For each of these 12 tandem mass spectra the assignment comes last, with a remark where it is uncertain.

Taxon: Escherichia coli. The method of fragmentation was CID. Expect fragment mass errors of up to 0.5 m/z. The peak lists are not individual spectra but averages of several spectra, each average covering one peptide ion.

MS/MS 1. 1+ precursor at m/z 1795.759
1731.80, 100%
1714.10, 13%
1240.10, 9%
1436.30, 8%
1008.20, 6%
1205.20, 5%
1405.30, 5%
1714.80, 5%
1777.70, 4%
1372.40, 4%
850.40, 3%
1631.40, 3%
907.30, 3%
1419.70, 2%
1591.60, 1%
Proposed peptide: GM[+15.9949]GESNPVTGNTC[+57.0215]DNVK (confidence 90%)
Marked peaks:
1731.80, 100% "unknown"
1714.10, 13% "unknown"
1240.10, 9% "unknown"
1436.30, 8% "b14"
1008.20, 6% "y9"
1205.20, 5% "unknown"
1405.30, 5% "unknown"
1714.80, 5% "unknown"
1777.70, 4% "parent-H2O"
1372.40, 4% "unknown"
850.40, 3% "unknown"
1631.40, 3% "b16-H2O"
907.30, 3% "y8"
1419.70, 2% "unknown"
1591.60, 1% "y15"

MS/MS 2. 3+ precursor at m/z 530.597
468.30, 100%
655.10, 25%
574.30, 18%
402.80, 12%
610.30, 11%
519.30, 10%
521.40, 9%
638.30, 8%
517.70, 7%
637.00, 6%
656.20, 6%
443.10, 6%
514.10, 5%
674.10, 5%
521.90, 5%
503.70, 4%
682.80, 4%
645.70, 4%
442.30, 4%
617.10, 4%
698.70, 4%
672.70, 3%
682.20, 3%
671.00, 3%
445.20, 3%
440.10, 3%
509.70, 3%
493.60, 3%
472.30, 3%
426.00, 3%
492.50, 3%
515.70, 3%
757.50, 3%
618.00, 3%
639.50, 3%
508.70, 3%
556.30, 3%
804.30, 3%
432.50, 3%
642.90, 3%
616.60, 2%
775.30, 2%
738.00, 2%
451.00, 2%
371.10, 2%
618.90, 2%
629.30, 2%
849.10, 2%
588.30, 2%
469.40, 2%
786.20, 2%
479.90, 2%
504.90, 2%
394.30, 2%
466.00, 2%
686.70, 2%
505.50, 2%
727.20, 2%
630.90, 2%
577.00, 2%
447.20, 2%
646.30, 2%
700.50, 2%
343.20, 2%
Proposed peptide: GSANILVMPNM[+15.9949]EAAR (confidence 85%)
Marked peaks:
468.30, 100% "y8(2+)"
655.10, 25% "unknown"
574.30, 18% "y10(2+)"
402.80, 12% "y7(2+)"
610.30, 11% "unknown"
519.30, 10% "unknown"
521.40, 9% "unknown"
638.30, 8% "b7-NH3"
517.70, 7% "unknown"
637.00, 6% "unknown"
656.20, 6% "unknown"
443.10, 6% "unknown"
514.10, 5% "unknown"
674.10, 5% "unknown"
521.90, 5% "unknown"
503.70, 4% "unknown"
682.80, 4% "unknown"
645.70, 4% "unknown"
442.30, 4% "unknown"
617.10, 4% "unknown"
698.70, 4% "unknown"
672.70, 3% "unknown"
682.20, 3% "unknown"
671.00, 3% "unknown"
445.20, 3% "unknown"
440.10, 3% "unknown"
509.70, 3% "unknown"
493.60, 3% "unknown"
472.30, 3% "unknown"
426.00, 3% "unknown"
492.50, 3% "unknown"
515.70, 3% "unknown"
757.50, 3% "unknown"
618.00, 3% "unknown"
639.50, 3% "unknown"
508.70, 3% "unknown"
556.30, 3% "b6"
804.30, 3% "y7"
432.50, 3% "unknown"
642.90, 3% "unknown"
616.60, 2% "unknown"
775.30, 2% "unknown"
738.00, 2% "unknown"
451.00, 2% "unknown"
371.10, 2% "unknown"
618.90, 2% "unknown"
629.30, 2% "unknown"
849.10, 2% "unknown"
588.30, 2% "unknown"
469.40, 2% "unknown"
786.20, 2% "unknown"
479.90, 2% "unknown"
504.90, 2% "unknown"
394.30, 2% "unknown"
466.00, 2% "unknown"
686.70, 2% "unknown"
505.50, 2% "unknown"
727.20, 2% "unknown"
630.90, 2% "unknown"
577.00, 2% "unknown"
447.20, 2% "unknown"
646.30, 2% "unknown"
700.50, 2% "unknown"
343.20, 2% "unknown"

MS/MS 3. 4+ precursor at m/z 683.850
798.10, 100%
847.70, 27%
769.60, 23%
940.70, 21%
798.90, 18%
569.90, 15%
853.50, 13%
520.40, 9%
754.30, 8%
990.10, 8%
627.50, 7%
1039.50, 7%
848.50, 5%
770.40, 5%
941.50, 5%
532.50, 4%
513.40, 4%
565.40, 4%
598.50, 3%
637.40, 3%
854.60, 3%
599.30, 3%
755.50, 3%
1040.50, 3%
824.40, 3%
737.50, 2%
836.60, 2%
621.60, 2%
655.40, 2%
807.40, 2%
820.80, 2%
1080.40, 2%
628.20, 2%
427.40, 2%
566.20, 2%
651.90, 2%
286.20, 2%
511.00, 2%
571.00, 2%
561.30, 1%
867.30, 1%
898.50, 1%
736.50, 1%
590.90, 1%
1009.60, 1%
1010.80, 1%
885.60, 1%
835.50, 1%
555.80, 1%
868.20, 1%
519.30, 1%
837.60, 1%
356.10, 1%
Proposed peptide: LQNADLVVWVGPEMEAFM[+15.9949]QKPVSK (confidence 65%); else LQNADLVVWVGPEM[+15.9949]EAFMQKPVSK (confidence 20%)
Marked peaks for the first candidate:
798.10, 100% "y14(2+)"
847.70, 27% "y15(2+)"
769.60, 23% "y13(2+) or y20(3+)"
940.70, 21% "y16(2+)"
798.90, 18% "unknown"
569.90, 15% "b10(2+)"
853.50, 13% "b8"
520.40, 9% "b9(2+)"
754.30, 8% "b7"
990.10, 8% "y17(2+)"
627.50, 7% "unknown"
1039.50, 7% "unknown"
848.50, 5% "unknown"
770.40, 5% "unknown"
941.50, 5% "unknown"
532.50, 4% "unknown"
513.40, 4% "y13(3+)"
565.40, 4% "y15(3+)"
598.50, 3% "unknown"
637.40, 3% "b6-H2O"
854.60, 3% "b8 M+1"
599.30, 3% "unknown"
755.50, 3% "unknown"
1040.50, 3% "unknown"
824.40, 3% "unknown"
737.50, 2% "unknown"
836.60, 2% "unknown"
621.60, 2% "unknown"
655.40, 2% "b6"
807.40, 2% "unknown"
820.80, 2% "unknown"
1080.40, 2% "unknown"
628.20, 2% "unknown"
427.40, 2% "unknown"
566.20, 2% "unknown"
651.90, 2% "unknown"
286.20, 2% "unknown"
511.00, 2% "unknown"
571.00, 2% "unknown"
561.30, 1% "unknown"
867.30, 1% "unknown"
898.50, 1% "unknown"
736.50, 1% "unknown"
590.90, 1% "unknown"
1009.60, 1% "unknown"
1010.80, 1% "unknown"
885.60, 1% "unknown"
835.50, 1% "unknown"
555.80, 1% "unknown"
868.20, 1% "unknown"
519.30, 1% "unknown"
837.60, 1% "unknown"
356.10, 1% "unknown"

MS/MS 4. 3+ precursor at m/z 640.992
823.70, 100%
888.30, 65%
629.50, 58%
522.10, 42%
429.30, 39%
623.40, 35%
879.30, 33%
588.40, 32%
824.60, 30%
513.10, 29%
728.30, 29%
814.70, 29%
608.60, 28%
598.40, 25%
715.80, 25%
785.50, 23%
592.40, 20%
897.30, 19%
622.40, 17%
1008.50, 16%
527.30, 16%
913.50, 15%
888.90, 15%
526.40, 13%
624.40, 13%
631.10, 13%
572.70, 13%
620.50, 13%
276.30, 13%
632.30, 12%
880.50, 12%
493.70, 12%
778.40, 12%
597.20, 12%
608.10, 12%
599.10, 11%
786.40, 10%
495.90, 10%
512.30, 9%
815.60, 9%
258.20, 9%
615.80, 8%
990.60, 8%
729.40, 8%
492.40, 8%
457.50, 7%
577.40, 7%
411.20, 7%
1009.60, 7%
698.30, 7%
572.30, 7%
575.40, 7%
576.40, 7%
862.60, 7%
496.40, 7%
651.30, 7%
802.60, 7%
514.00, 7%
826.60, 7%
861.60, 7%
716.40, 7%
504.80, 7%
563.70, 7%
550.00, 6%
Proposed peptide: LREGNSAGKETSAKSEEK (confidence 99%)
Marked peaks:
823.70, 100% "b16(2+)"
888.30, 65% "b17(2+)"
629.50, 58% "unknown"
522.10, 42% "b10(2+)"
429.30, 39% "unknown"
623.40, 35% "unknown"
879.30, 33% "y8"
588.40, 32% "unknown"
824.60, 30% "unknown"
513.10, 29% "unknown"
728.30, 29% "b7"
814.70, 29% "unknown"
608.60, 28% "unknown"
598.40, 25% "unknown"
715.80, 25% "b14(2+)"
785.50, 23% "b8"
592.40, 20% "unknown"
897.30, 19% "unknown"
622.40, 17% "unknown"
1008.50, 16% "y9"
527.30, 16% "unknown"
913.50, 15% "b9"
888.90, 15% "unknown"
526.40, 13% "unknown"
624.40, 13% "unknown"
631.10, 13% "unknown"
572.70, 13% "b11(2+)"
620.50, 13% "y5"
276.30, 13% "y2"
632.30, 12% "unknown"
880.50, 12% "unknown"
493.70, 12% "unknown"
778.40, 12% "y7"
597.20, 12% "y11(2+)"
608.10, 12% "unknown"
599.10, 11% "unknown"
786.40, 10% "b8 M+1"
495.90, 10% "unknown"
512.30, 9% "unknown"
815.60, 9% "unknown"
258.20, 9% "y2-H2O"
615.80, 8% "b12(2+)"
990.60, 8% "unknown"
729.40, 8% "b7 M+1"
492.40, 8% "y4"
457.50, 7% "b9(2+)"
577.40, 7% "unknown"
411.20, 7% "unknown"
1009.60, 7% "y9 M+1"
698.30, 7% "unknown"
572.30, 7% "unknown"
575.40, 7% "unknown"
576.40, 7% "unknown"
862.60, 7% "unknown"
496.40, 7% "unknown"
651.30, 7% "b13(2+)"
802.60, 7% "unknown"
514.00, 7% "unknown"
826.60, 7% "y16(2+)"
861.60, 7% "unknown"
716.40, 7% "unknown"
504.80, 7% "y9(2+)"
563.70, 7% "unknown"
550.00, 6% "unknown"

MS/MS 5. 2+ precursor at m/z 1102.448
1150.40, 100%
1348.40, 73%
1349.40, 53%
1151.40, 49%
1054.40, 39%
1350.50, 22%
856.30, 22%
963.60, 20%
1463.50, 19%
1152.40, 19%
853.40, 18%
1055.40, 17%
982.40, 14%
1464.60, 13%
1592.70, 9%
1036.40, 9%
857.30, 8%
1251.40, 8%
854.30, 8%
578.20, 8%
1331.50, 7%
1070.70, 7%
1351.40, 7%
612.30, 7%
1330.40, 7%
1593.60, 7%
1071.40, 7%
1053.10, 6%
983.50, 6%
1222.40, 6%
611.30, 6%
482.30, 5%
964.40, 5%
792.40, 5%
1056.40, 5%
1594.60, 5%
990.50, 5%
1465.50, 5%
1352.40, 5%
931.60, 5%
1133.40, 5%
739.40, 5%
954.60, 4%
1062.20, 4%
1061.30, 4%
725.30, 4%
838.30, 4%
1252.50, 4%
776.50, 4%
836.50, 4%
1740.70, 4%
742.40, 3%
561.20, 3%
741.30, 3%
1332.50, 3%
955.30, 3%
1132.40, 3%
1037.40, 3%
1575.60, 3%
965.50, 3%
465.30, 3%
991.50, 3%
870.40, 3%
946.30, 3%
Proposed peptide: MFWM[+15.9949]EDPTPAENQEC[+57.0215]FR (confidence 95%)
Marked peaks:
1150.40, 100% "y9"
1348.40, 73% "y11"
1349.40, 53% "y11 M+1"
1151.40, 49% "unknown"
1054.40, 39% "b8"
1350.50, 22% "unknown"
856.30, 22% "b6"
963.60, 20% "y15(2+)"
1463.50, 19% "y12"
1152.40, 19% "unknown"
853.40, 18% "y6"
1055.40, 17% "b8 M+1"
982.40, 14% "y7"
1464.60, 13% "y12 M+1"
1592.70, 9% "y13"
1036.40, 9% "b8-H2O or y8-NH3"
857.30, 8% "b6 M+1"
1251.40, 8% "y10"
854.30, 8% "y6 M+1"
578.20, 8% "unknown"
1331.50, 7% "y11-NH3"
1070.70, 7% "unknown"
1351.40, 7% "unknown"
612.30, 7% "b4"
1330.40, 7% "unknown"
1593.60, 7% "unknown"
1071.40, 7% "unknown"
1053.10, 6% "unknown"
983.50, 6% "y7 M+1"
1222.40, 6% "b10"
611.30, 6% "y4"
482.30, 5% "y3"
964.40, 5% "unknown"
792.40, 5% "unknown"
1056.40, 5% "unknown"
1594.60, 5% "unknown"
990.50, 5% "unknown"
1465.50, 5% "unknown"
1352.40, 5% "unknown"
931.60, 5% "unknown"
1133.40, 5% "unknown"
739.40, 5% "y5"
954.60, 4% "unknown"
1062.20, 4% "unknown"
1061.30, 4% "unknown"
725.30, 4% "unknown"
838.30, 4% "b6-H2O"
1252.50, 4% "y10 M+1"
776.50, 4% "unknown"
836.50, 4% "unknown"
1740.70, 4% "unknown"
742.40, 3% "unknown"
561.20, 3% "unknown"
741.30, 3% "b5"
1332.50, 3% "y11-NH3 M+1"
955.30, 3% "unknown"
1132.40, 3% "y9-H2O"
1037.40, 3% "unknown"
1575.60, 3% "unknown"
965.50, 3% "unknown"
465.30, 3% "unknown"
991.50, 3% "unknown"
870.40, 3% "y14(2+)"
946.30, 3% "unknown"

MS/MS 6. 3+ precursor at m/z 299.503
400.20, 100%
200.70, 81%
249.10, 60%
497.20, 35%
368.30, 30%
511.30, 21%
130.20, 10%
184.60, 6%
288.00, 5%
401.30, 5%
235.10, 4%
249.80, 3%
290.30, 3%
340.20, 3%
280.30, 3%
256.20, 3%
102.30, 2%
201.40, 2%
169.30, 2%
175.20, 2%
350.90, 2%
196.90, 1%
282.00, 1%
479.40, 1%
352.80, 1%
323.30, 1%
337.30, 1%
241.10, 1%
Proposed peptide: KAPAEPQR (confidence 90%)
Marked peaks:
400.20, 100% "y3"
200.70, 81% "y3(2+)"
249.10, 60% "b5(2+)"
497.20, 35% "b5"
368.30, 30% "b4"
511.30, 21% "y4-H2O"
130.20, 10% "unknown"
184.60, 6% "b4(2+)"
288.00, 5% "unknown"
401.30, 5% "y3 M+1"
235.10, 4% "unknown"
249.80, 3% "unknown"
290.30, 3% "unknown"
340.20, 3% "unknown"
280.30, 3% "b3-NH3"
256.20, 3% "y4-H2O(2+)"
102.30, 2% "unknown"
201.40, 2% "unknown"
169.30, 2% "unknown"
175.20, 2% "unknown"
350.90, 2% "unknown"
196.90, 1% "unknown"
282.00, 1% "unknown"
479.40, 1% "unknown"
352.80, 1% "unknown"
323.30, 1% "unknown"
337.30, 1% "unknown"
241.10, 1% "unknown"

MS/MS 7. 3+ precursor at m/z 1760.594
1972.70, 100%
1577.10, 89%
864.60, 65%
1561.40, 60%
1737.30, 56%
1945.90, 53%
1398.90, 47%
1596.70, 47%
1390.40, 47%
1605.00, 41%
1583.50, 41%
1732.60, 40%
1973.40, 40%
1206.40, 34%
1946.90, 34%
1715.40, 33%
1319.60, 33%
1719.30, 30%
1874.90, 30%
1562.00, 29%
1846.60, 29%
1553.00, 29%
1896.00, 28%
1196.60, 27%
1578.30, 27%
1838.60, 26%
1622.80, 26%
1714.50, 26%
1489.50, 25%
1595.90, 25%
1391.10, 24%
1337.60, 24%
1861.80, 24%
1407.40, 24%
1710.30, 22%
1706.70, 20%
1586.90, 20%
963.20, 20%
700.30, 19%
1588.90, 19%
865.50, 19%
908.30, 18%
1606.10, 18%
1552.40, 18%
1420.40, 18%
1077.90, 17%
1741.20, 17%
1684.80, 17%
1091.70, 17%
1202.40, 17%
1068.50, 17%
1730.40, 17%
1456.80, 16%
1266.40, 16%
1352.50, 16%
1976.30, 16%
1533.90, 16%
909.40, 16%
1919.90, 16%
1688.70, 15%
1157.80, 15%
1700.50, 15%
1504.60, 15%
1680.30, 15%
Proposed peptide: GPVAAASAEATPATAAPVAKPQAVPNAVSIAELVSPITGDVVALDQVPDEAFASK (confidence 90%)
Marked peaks:
1972.70, 100% "unknown"
1577.10, 89% "y31(2+)"
864.60, 65% "y8"
1561.40, 60% "b34(2+)"
1737.30, 56% "unknown"
1945.90, 53% "b42(2+)"
1398.90, 47% "unknown"
1596.70, 47% "unknown"
1390.40, 47% "y13"
1605.00, 41% "b35(2+)"
1583.50, 41% "unknown"
1732.60, 40% "b20"
1973.40, 40% "unknown"
1206.40, 34% "y11"
1946.90, 34% "unknown"
1715.40, 33% "unknown"
1319.60, 33% "y12"
1719.30, 30% "unknown"
1874.90, 30% "unknown"
1562.00, 29% "unknown"
1846.60, 29% "b40(2+)"
1553.00, 29% "unknown"
1896.00, 28% "b41(2+)"
1196.60, 27% "b27-H2O(2+)"
1578.30, 27% "unknown"
1838.60, 26% "y36(2+)"
1622.80, 26% "unknown"
1714.50, 26% "unknown"
1489.50, 25% "y14"
1595.90, 25% "b35-H2O(2+)"
1391.10, 24% "b31(2+)"
1337.60, 24% "b16"
1861.80, 24% "y18"
1407.40, 24% "unknown"
1710.30, 22% "b37(2+)"
1706.70, 20% "unknown"
1586.90, 20% "unknown"
963.20, 20% "y9"
700.30, 19% "unknown"
1588.90, 19% "y15"
865.50, 19% "y8 M+1"
908.30, 18% "b11-H2O"
1606.10, 18% "unknown"
1552.40, 18% "b34-H2O(2+) or y47(3+)"
1420.40, 18% "unknown"
1077.90, 17% "unknown"
1741.20, 17% "unknown"
1684.80, 17% "unknown"
1091.70, 17% "unknown"
1202.40, 17% "unknown"
1068.50, 17% "unknown"
1730.40, 17% "unknown"
1456.80, 16% "unknown"
1266.40, 16% "b15"
1352.50, 16% "unknown"
1976.30, 16% "unknown"
1533.90, 16% "b18"
909.40, 16% "unknown"
1919.90, 16% "unknown"
1688.70, 15% "unknown"
1157.80, 15% "unknown"
1700.50, 15% "unknown"
1504.60, 15% "unknown"
1680.30, 15% "unknown"

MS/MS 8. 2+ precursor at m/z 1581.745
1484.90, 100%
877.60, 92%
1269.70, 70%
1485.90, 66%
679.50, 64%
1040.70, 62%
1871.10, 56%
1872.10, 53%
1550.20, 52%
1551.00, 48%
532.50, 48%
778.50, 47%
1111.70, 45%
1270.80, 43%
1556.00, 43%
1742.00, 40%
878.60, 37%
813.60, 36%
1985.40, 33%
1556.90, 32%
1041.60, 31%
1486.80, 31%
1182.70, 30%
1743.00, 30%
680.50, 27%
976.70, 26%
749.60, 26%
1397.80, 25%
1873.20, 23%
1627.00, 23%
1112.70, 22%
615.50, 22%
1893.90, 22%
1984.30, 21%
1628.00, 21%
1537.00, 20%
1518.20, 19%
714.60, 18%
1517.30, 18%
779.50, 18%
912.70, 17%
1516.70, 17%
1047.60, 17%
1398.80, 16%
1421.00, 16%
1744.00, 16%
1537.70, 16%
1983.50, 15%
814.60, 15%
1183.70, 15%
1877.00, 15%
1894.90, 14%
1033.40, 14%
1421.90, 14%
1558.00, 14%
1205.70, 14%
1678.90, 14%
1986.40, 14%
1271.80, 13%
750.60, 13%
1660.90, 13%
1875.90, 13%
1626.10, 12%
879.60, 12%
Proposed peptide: MMLTDSVSSVQIEDAASQSAAYVVM[+15.9949]PM[+15.9949]RL (confidence 99%)
Marked peaks:
1484.90, 100% "y13"
877.60, 92% "y7"
1269.70, 70% "y11"
1485.90, 66% "y13 M+1"
679.50, 64% "y5"
1040.70, 62% "y8"
1871.10, 56% "y17"
1872.10, 53% "y17 M+1"
1550.20, 52% "unknown"
1551.00, 48% "unknown"
532.50, 48% "y4"
778.50, 47% "b7 or y6"
1111.70, 45% "y9"
1270.80, 43% "y11 M+1"
1556.00, 43% "y14"
1742.00, 40% "y16"
878.60, 37% "y7 M+1"
813.60, 36% "unknown"
1985.40, 33% "unknown"
1556.90, 32% "y14 M+1"
1041.60, 31% "y8 M+1"
1486.80, 31% "unknown"
1182.70, 30% "y10"
1743.00, 30% "y16 M+1"
680.50, 27% "y5 M+1"
976.70, 26% "unknown"
749.60, 26% "unknown"
1397.80, 25% "y12"
1873.20, 23% "unknown"
1627.00, 23% "y15"
1112.70, 22% "y9 M+1"
615.50, 22% "unknown"
1893.90, 22% "b18"
1984.30, 21% "y18"
1628.00, 21% "y15 M+1"
1537.00, 20% "b14"
1518.20, 19% "unknown"
714.60, 18% "unknown"
1517.30, 18% "unknown"
779.50, 18% "unknown"
912.70, 17% "unknown"
1516.70, 17% "unknown"
1047.60, 17% "unknown"
1398.80, 16% "y12 M+1"
1421.00, 16% "unknown"
1744.00, 16% "unknown"
1537.70, 16% "unknown"
1983.50, 15% "unknown"
814.60, 15% "unknown"
1183.70, 15% "y10 M+1"
1877.00, 15% "unknown"
1894.90, 14% "b18 M+1"
1033.40, 14% "unknown"
1421.90, 14% "unknown"
1558.00, 14% "unknown"
1205.70, 14% "unknown"
1678.90, 14% "b16"
1986.40, 14% "unknown"
1271.80, 13% "unknown"
750.60, 13% "unknown"
1660.90, 13% "b16-H2O"
1875.90, 13% "unknown"
1626.10, 12% "unknown"
879.60, 12% "unknown"

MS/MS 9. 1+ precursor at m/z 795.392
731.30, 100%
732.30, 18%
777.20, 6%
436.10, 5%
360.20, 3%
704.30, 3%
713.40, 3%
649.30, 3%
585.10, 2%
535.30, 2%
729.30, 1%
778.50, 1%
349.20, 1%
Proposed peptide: M[+15.9949]LVSSDK (confidence 90%)
Marked peaks:
731.30, 100% "unknown"
732.30, 18% "unknown"
777.20, 6% "unknown"
436.10, 5% "unknown"
360.20, 3% "unknown"
704.30, 3% "unknown"
713.40, 3% "unknown"
649.30, 3% "b6"
585.10, 2% "unknown"
535.30, 2% "unknown"
729.30, 1% "unknown"
778.50, 1% "unknown"
349.20, 1% "unknown"

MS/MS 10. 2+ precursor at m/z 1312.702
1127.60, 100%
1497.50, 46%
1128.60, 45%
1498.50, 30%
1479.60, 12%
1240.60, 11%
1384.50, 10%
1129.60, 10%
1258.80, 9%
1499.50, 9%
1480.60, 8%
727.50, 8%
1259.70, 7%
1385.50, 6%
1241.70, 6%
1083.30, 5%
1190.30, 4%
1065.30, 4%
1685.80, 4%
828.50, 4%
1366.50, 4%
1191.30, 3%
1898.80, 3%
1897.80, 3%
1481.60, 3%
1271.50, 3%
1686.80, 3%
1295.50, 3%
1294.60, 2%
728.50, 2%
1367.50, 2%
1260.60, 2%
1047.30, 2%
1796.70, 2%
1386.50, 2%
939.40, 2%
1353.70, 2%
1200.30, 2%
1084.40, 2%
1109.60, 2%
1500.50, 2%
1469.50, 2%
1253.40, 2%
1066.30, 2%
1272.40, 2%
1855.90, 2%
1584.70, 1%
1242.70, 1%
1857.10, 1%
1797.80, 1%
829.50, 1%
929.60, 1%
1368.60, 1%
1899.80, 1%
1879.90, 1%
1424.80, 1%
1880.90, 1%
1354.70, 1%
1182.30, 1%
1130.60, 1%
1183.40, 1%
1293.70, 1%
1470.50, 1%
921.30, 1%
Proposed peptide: LLGGAEDLGITC[+57.0215]ALIPTTTPGVEIGR (confidence 90%)
Marked peaks:
1127.60, 100% "y11"
1497.50, 46% "b15"
1128.60, 45% "y11 M+1"
1498.50, 30% "b15 M+1"
1479.60, 12% "b15-H2O"
1240.60, 11% "y12"
1384.50, 10% "b14"
1129.60, 10% "unknown"
1258.80, 9% "unknown"
1499.50, 9% "unknown"
1480.60, 8% "b15-H2O M+1"
727.50, 8% "y7"
1259.70, 7% "unknown"
1385.50, 6% "b14 M+1"
1241.70, 6% "y12 M+1"
1083.30, 5% "unknown"
1190.30, 4% "unknown"
1065.30, 4% "unknown"
1685.80, 4% "y16"
828.50, 4% "y8"
1366.50, 4% "b14-H2O"
1191.30, 3% "unknown"
1898.80, 3% "b19 M+1"
1897.80, 3% "b19"
1481.60, 3% "unknown"
1271.50, 3% "b13"
1686.80, 3% "y16 M+1"
1295.50, 3% "unknown"
1294.60, 2% "unknown"
728.50, 2% "y7 M+1"
1367.50, 2% "b14-H2O M+1"
1260.60, 2% "unknown"
1047.30, 2% "unknown"
1796.70, 2% "b18"
1386.50, 2% "unknown"
939.40, 2% "unknown"
1353.70, 2% "unknown"
1200.30, 2% "unknown"
1084.40, 2% "unknown"
1109.60, 2% "unknown"
1500.50, 2% "unknown"
1469.50, 2% "unknown"
1253.40, 2% "unknown"
1066.30, 2% "unknown"
1272.40, 2% "b13 M+1"
1855.90, 2% "unknown"
1584.70, 1% "unknown"
1242.70, 1% "unknown"
1857.10, 1% "unknown"
1797.80, 1% "b18 M+1"
829.50, 1% "y8 M+1"
929.60, 1% "unknown"
1368.60, 1% "unknown"
1899.80, 1% "unknown"
1879.90, 1% "unknown"
1424.80, 1% "unknown"
1880.90, 1% "unknown"
1354.70, 1% "unknown"
1182.30, 1% "unknown"
1130.60, 1% "unknown"
1183.40, 1% "unknown"
1293.70, 1% "unknown"
1470.50, 1% "unknown"
921.30, 1% "unknown"

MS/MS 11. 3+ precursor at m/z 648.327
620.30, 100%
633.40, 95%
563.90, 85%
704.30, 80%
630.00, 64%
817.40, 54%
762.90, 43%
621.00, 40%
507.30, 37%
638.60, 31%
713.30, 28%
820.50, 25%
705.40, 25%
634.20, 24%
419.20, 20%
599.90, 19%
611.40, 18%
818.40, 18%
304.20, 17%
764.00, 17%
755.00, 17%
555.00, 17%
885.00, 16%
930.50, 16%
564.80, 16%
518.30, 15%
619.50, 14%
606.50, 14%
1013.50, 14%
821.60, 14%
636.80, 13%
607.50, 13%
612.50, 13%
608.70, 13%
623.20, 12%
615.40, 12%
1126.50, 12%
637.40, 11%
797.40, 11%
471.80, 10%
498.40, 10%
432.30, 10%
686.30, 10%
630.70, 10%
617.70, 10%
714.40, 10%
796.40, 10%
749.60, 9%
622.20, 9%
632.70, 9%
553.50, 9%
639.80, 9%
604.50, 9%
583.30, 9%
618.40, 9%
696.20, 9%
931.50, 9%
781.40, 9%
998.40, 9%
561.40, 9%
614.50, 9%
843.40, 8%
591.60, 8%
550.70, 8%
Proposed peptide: KGC[+57.0215]PQSGQVAIIADVDER (confidence 99%)
Marked peaks:
620.30, 100% "b12(2+)"
633.40, 95% "y5"
563.90, 85% "b11(2+)"
704.30, 80% "y6"
630.00, 64% "unknown"
817.40, 54% "y7"
762.90, 43% "b15(2+)"
621.00, 40% "unknown"
507.30, 37% "b10(2+)"
638.60, 31% "unknown"
713.30, 28% "b14(2+)"
820.50, 25% "b16(2+)"
705.40, 25% "y6 M+1"
634.20, 24% "unknown"
419.20, 20% "y3"
599.90, 19% "unknown"
611.40, 18% "unknown"
818.40, 18% "y7 M+1"
304.20, 17% "y2"
764.00, 17% "unknown"
755.00, 17% "unknown"
555.00, 17% "unknown"
885.00, 16% "b17(2+)"
930.50, 16% "y8"
564.80, 16% "unknown"
518.30, 15% "y4"
619.50, 14% "unknown"
606.50, 14% "unknown"
1013.50, 14% "b10"
821.60, 14% "unknown"
636.80, 13% "unknown"
607.50, 13% "unknown"
612.50, 13% "unknown"
608.70, 13% "unknown"
623.20, 12% "unknown"
615.40, 12% "unknown"
1126.50, 12% "b11"
637.40, 11% "unknown"
797.40, 11% "unknown"
471.80, 10% "b9(2+)"
498.40, 10% "b10-H2O(2+)"
432.30, 10% "unknown"
686.30, 10% "y6-H2O"
630.70, 10% "unknown"
617.70, 10% "unknown"
714.40, 10% "unknown"
796.40, 10% "unknown"
749.60, 9% "unknown"
622.20, 9% "unknown"
632.70, 9% "unknown"
553.50, 9% "unknown"
639.80, 9% "unknown"
604.50, 9% "unknown"
583.30, 9% "unknown"
618.40, 9% "unknown"
696.20, 9% "unknown"
931.50, 9% "y8 M+1"
781.40, 9% "unknown"
998.40, 9% "unknown"
561.40, 9% "unknown"
614.50, 9% "unknown"
843.40, 8% "b8"
591.60, 8% "unknown"
550.70, 8% "unknown"

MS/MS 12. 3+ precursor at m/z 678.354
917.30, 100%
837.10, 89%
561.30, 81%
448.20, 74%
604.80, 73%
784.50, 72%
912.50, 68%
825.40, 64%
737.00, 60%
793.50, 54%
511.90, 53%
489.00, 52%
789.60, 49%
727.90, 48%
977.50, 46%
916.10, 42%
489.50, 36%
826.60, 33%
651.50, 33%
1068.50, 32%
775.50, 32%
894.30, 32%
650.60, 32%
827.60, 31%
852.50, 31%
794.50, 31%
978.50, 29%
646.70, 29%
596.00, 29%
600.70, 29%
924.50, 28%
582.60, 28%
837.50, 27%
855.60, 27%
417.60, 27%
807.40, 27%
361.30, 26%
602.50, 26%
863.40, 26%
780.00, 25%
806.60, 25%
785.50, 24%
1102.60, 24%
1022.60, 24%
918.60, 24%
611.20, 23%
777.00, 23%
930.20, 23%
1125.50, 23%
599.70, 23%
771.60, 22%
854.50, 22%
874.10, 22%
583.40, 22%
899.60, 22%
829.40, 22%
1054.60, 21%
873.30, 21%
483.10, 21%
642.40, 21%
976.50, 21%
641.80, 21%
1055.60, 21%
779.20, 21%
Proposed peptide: HMLNALTALGVSYTLSADR (confidence 99%)
Marked peaks:
917.30, 100% "unknown"
837.10, 89% "b16(2+)"
561.30, 81% "y5"
448.20, 74% "y4"
604.80, 73% "b12(2+)"
784.50, 72% "unknown"
912.50, 68% "y8"
825.40, 64% "y7"
737.00, 60% "b14(2+)"
793.50, 54% "b15(2+)"
511.90, 53% "b10(2+)"
489.00, 52% "unknown"
789.60, 49% "unknown"
727.90, 48% "unknown"
977.50, 46% "unknown"
916.10, 42% "unknown"
489.50, 36% "unknown"
826.60, 33% "unknown"
651.50, 33% "unknown"
1068.50, 32% "y10"
775.50, 32% "unknown"
894.30, 32% "unknown"
650.60, 32% "unknown"
827.60, 31% "unknown"
852.50, 31% "b8"
794.50, 31% "unknown"
978.50, 29% "unknown"
646.70, 29% "unknown"
596.00, 29% "b12-H2O(2+)"
600.70, 29% "unknown"
924.50, 28% "unknown"
582.60, 28% "unknown"
837.50, 27% "unknown"
855.60, 27% "unknown"
417.60, 27% "unknown"
807.40, 27% "y7-H2O"
361.30, 26% "y3"
602.50, 26% "unknown"
863.40, 26% "b17-H2O(2+)"
780.00, 25% "unknown"
806.60, 25% "unknown"
785.50, 24% "unknown"
1102.60, 24% "unknown"
1022.60, 24% "b10"
918.60, 24% "unknown"
611.20, 23% "unknown"
777.00, 23% "unknown"
930.20, 23% "b18(2+)"
1125.50, 23% "unknown"
599.70, 23% "unknown"
771.60, 22% "unknown"
854.50, 22% "unknown"
874.10, 22% "y17-H2O(2+)"
583.40, 22% "unknown"
899.60, 22% "unknown"
829.40, 22% "unknown"
1054.60, 21% "unknown"
873.30, 21% "unknown"
483.10, 21% "unknown"
642.40, 21% "unknown"
976.50, 21% "unknown"
641.80, 21% "unknown"
1055.60, 21% "unknown"
779.20, 21% "unknown"